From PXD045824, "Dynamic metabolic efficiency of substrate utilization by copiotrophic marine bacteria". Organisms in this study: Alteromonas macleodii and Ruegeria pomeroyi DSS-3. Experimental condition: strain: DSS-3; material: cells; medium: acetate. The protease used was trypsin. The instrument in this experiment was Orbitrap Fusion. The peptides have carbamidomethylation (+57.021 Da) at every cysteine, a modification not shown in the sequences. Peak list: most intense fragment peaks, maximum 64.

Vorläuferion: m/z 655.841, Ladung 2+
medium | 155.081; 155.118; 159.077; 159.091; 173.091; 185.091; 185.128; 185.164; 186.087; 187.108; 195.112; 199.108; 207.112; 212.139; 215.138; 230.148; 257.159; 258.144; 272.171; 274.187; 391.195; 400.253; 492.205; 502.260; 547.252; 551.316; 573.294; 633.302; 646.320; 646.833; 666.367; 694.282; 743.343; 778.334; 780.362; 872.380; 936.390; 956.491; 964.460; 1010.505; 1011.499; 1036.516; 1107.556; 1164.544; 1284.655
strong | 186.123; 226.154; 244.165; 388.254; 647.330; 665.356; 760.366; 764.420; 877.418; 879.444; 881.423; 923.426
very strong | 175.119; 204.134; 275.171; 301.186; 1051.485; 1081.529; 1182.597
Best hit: KTAMDVNYLAGK [99%]
Formula: C57H95N15O18S
Calculated monoisotopic mass: 1309.6700 Da
Cleavages seen: 10 of 11
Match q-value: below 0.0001
Observed mass: 1309.667 Da
Order not fixed by the main ion series: G11-K12
Peaks accounted for:
int TA-18 155.081
int TA 173.091
int LA 185.128
y2-18 186.123
y2-17 187.108
y2 204.134
b2-18 212.139
b2 230.148
y3-18 257.159
y3-17 258.144
y3 275.171
b3 301.186
y4 388.254
int NYL 391.195
int DVNY 492.205
b5 547.252
y5 551.316
b6 646.320
parent-18^2+ 646.833
parent-17^2+ 647.330
y6 665.356
b7-17 743.343
b7 760.366
y7 764.420
y8 879.444
b8 923.426
y9 1010.505
b9 1036.516
y10 1081.529
b10 1107.556
y11 1182.597
Probable second peptide in the scan: TCSSPFMTPER, 2+, precursor 656.79. Ions: y1 175.119, y4 502.260, y5 633.302, y7 877.418, y9 1051.485